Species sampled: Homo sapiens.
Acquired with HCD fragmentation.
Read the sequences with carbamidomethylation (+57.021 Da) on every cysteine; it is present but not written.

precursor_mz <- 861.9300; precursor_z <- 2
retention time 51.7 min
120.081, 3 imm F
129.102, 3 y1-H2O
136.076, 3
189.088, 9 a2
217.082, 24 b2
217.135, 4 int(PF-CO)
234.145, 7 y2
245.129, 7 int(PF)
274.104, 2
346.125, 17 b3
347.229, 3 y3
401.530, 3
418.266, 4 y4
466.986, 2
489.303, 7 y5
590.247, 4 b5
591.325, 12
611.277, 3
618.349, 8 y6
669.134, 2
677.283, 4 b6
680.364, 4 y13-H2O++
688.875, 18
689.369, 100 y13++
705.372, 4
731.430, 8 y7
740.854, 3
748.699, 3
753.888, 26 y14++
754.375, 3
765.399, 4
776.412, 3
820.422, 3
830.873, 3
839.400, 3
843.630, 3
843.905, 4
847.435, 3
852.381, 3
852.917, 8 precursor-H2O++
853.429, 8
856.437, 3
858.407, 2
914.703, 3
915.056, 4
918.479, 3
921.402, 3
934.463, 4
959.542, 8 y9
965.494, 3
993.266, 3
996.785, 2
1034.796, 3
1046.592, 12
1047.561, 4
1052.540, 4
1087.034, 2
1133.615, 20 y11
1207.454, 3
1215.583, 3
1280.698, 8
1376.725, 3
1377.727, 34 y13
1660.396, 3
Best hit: SEEPFSSVEIQ(+0.98)AALSK
How sure: 99%
Alternatives: none
Chemical formula: C75H119N17O29 | Calculated mass: 1721.8360 Da | Mass error: +5.5 ppm | Share of listed intensity explained: 65% | Organism: Homo sapiens | Measured neutral mass: 1721.845 Da